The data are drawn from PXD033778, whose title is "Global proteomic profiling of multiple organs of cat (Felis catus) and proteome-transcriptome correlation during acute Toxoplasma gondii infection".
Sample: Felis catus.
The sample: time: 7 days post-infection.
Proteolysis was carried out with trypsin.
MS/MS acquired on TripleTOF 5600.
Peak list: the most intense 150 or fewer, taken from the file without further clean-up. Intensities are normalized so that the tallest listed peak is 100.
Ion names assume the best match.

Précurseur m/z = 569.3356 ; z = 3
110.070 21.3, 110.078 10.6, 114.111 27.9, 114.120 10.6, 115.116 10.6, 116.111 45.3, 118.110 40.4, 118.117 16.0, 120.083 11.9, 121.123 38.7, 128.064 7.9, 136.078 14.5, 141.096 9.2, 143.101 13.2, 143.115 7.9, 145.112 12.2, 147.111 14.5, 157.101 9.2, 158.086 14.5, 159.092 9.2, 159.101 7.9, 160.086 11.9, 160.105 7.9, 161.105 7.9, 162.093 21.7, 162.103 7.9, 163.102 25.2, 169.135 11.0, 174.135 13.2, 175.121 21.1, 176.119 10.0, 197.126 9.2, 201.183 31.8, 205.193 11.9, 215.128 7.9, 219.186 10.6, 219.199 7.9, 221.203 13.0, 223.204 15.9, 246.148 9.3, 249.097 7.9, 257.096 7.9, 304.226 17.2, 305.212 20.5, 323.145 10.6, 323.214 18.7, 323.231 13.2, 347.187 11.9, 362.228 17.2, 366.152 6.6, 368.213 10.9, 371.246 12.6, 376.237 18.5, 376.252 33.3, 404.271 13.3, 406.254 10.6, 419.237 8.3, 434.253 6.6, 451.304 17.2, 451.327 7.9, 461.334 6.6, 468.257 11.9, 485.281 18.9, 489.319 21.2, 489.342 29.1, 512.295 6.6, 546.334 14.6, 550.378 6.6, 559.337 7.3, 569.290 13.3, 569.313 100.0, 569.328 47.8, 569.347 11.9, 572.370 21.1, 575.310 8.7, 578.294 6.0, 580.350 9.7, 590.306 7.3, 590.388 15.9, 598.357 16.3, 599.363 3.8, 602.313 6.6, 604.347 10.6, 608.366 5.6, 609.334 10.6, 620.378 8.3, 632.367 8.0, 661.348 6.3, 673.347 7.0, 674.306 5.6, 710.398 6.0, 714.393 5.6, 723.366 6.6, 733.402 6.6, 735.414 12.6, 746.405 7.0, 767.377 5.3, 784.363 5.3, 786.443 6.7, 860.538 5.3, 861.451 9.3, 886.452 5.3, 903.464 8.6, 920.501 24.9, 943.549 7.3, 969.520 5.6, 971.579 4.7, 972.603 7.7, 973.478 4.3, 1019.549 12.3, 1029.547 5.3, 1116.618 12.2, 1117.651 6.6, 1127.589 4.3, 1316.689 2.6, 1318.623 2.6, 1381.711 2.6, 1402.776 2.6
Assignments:
y1 +R	175.121
y3 +PV	371.246
y4 +N	485.281
y5 +L	598.357
y6 +H	735.414
y6++	368.213
y8 +GQ	920.501
y9 +V	1019.549
y10 +P	1116.618
y11++ +T	609.334
b1 +(itraq8)-A	376.252
b2 +L	489.342
b3 +T	590.388
b7	971.579
y4-NH3	468.257
y8-NH3	903.464
b3-H2O	572.370
a2	461.334
int GQH	323.145
Imm-H	110.070
whole tag	305.212
tag reporter	114.111
tag reporter	114.120
tag reporter	115.116
tag reporter	116.111
tag reporter	118.110
tag reporter	118.117
tag reporter	121.123
y5 13C	599.363
Sequence: (itraq8)-ALTPVGQHLNPVR [very strong]
PTMs: an iTRAQ 8-plex tag on the N-terminus
Calculated mass: 1704.9942 Da
Precursor error: -5.4 ppm
Source protein: 2-hydroxyacyl-CoA lyase 2 (ILVBL, A0ABI7ZVR3)